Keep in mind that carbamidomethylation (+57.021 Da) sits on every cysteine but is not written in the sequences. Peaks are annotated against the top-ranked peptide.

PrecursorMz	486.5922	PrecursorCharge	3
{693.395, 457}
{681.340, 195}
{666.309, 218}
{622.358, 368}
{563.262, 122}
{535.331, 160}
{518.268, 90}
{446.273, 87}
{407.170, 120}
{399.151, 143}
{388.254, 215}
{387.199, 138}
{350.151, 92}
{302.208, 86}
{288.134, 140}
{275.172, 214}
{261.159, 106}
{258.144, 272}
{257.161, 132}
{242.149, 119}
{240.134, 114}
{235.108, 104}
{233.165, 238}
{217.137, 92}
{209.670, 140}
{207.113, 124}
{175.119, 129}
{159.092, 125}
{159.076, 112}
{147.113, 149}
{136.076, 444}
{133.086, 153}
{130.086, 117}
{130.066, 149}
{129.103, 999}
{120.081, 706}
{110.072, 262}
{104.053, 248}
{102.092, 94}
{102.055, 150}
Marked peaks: 129.103 -> y1-H2O+; 120.081 -> immonium F; 693.395 -> y6+; 136.076 -> immonium Y; 622.358 -> y5+; 258.144 -> y2-NH3+; 104.053 -> immonium M; 233.165 -> int(FL-CO); 666.309 -> b5+; 388.254 -> y3+; 275.172 -> y2+; 147.113 -> y1+; 257.161 -> y2-H2O+; 159.092 -> immonium W; 207.113 -> int(SF-CO); 407.170 -> int(YWG); 242.149 -> int(LQ); 130.086 -> y1-NH3+; 159.076 -> int(AS); 261.159 -> int(FL); 235.108 -> int(SF); 350.151 -> int(YW)
Suggested sequence: MKYWGVASFLQK - 0.99
Mods: none
Share of listed intensity explained: 70%
Order not fixed by the main ion series: M1-G5, S8-F9

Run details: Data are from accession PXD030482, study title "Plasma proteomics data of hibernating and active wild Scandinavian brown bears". Sampled organism(s): Ursus arctos arctos. Sample conditions: material: blood plasma (EDTA); extract: 50K MWCO filter permeate. Peptides were generated by digestion with trypsin. Mass spectrometer: Q Exactive HF. Fragmentation method: HCD.